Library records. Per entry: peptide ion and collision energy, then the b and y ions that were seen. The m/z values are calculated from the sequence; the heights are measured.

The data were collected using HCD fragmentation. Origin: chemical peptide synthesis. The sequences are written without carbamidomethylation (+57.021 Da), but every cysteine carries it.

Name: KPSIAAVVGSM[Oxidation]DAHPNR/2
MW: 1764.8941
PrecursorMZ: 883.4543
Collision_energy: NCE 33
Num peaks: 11
175.1190 57 y1
226.1550 100 b2
386.2146 66 y3
594.3107 89 y5
667.4138 66 b7
766.4822 56 b8
819.4069 77 y16²⁺
1000.4265 57 y9
1099.4949 83 y10
1198.5634 36 y11
1269.6005 60 y12

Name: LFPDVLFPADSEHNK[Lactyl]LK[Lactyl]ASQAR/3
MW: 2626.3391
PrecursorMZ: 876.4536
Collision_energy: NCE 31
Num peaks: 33
175.1190 54 y1
246.1561 2 y2
261.1598 24 b2
374.2146 3 y3
461.2467 14 y4
473.2395 3 b4
532.2838 9 y5
572.3079 25 b5
648.8546 1 y10²⁺
713.3759 3 y11²⁺
732.3999 15 y6
756.8919 9 y12²⁺
814.4053 1 y13²⁺
845.4839 8 y7
849.9239 2 y14²⁺
898.4503 100 y15²⁺
929.5131 2 b8
971.9845 40 y16²⁺
1028.5265 28 y17²⁺
1045.6000 7 y8
1078.0608 10 y18²⁺
1135.5742 9 y19²⁺
1159.6429 8 y9
1184.1006 12 y20²⁺
1227.1210 2 b21²⁺
1296.7019 5 y10
1331.6519 2 b12
1425.7445 1 y11
1582.7537 3 b14
1627.8035 2 y13
1698.8406 2 y14
1795.8933 2 y15
1942.9617 1 y16

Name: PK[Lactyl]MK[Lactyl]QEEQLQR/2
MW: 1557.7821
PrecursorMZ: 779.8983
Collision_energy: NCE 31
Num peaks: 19
175.1190 63 y1
298.1761 100 b2
303.1775 25 y2
337.1850 2 y5²⁺
379.1993 1 b5²⁺
416.2616 14 y3
429.2166 39 b3
508.2419 5 b7²⁺
544.3202 13 y4
565.7936 9 y8²⁺
629.3327 17 b4
673.3628 39 y5
731.3719 23 y10²⁺
802.4053 14 y6
930.4639 24 y7
1015.4765 10 b7
1130.5801 64 y8
1261.6205 73 y9
1461.7366 4 y10